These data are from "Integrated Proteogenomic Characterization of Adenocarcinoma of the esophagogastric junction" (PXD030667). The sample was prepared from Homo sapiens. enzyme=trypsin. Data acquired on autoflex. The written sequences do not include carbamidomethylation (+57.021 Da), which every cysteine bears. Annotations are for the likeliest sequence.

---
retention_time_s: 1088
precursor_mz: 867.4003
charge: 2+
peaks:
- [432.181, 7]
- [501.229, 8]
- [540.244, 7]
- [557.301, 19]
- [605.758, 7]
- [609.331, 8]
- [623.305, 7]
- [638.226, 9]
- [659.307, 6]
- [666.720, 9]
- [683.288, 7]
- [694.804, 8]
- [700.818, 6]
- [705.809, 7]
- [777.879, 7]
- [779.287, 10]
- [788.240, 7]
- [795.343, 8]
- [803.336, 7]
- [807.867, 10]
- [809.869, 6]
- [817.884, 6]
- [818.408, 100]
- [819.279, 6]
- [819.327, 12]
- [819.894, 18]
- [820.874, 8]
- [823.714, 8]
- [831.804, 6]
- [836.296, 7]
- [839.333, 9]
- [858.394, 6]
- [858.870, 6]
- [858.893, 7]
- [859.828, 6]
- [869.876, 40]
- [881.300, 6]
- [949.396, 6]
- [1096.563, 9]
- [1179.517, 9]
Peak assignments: 557.301 -> y5, 1096.563 -> y10, 638.226 -> b5, 949.396 -> b8, 540.244 -> b5-H3PO4, 659.307 -> b12-H3PO4^2, 818.408 -> p-H3PO4^2, 858.394 -> p-H2O^2, 858.893 -> p-NH3^2
Rank 1: GERQS(+79.97)PVDIDTHTAK
Confidence: 90%
Other candidates: none close
Modifications: phosphorylation on S5
Precursor mass error: +4.6 ppm
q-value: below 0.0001
Source protein: Carbonic anhydrase 2 (CA2, P00918)
Protein's organism: Homo sapiens
Measured neutral mass: 1732.786 Da
Order not fixed by the main ion series: G1-S5, P6-D8, I9-D10, T11-K15